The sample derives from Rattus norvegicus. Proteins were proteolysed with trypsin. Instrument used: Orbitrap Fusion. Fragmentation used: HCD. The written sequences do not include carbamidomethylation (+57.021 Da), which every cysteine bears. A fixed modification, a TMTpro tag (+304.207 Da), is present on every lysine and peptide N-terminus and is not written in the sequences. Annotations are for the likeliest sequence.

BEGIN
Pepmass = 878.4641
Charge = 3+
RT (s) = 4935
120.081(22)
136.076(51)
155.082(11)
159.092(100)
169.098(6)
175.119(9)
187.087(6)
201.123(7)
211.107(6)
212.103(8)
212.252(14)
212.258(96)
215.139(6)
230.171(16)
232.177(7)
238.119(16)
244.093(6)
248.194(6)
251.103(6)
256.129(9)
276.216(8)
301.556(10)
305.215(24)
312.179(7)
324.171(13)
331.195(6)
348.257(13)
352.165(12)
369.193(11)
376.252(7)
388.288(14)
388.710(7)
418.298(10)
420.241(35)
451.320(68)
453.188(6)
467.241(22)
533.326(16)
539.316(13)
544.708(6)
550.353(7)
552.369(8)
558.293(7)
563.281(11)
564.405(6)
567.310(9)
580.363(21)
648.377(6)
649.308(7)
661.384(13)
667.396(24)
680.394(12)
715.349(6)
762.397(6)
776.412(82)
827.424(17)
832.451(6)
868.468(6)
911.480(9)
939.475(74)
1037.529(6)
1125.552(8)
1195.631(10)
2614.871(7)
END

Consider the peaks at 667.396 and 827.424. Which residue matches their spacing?
Gap of 160.028 observed, consistent with residue mass 160.031 for cysteine (C) with carbamidomethylation.

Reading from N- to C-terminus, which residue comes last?
Lysine, K.

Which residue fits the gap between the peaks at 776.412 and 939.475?
The interval measures 163.063 and matches tyrosine (Y), residue mass 163.063.

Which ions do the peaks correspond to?
m/z 136.076: imm Y
m/z 155.082: int PG
m/z 159.092: imm W
m/z 201.123: int IS
m/z 215.139: int TL
m/z 238.119: int PGT-H2O
m/z 244.093: int QD
m/z 256.129: int PGT
m/z 305.215: intact tag
m/z 420.241: b1
m/z 451.320: y1
m/z 533.326: b2
m/z 580.363: y2
m/z 661.384: b3
m/z 667.396: y3
m/z 776.412: b4
m/z 827.424: y4
m/z 911.480: a5
m/z 939.475: b5
m/z 1125.552: b6
m/z 1195.631: y8

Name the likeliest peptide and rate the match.
#1 DIQDYWISLPGTLCSEK, probability 99%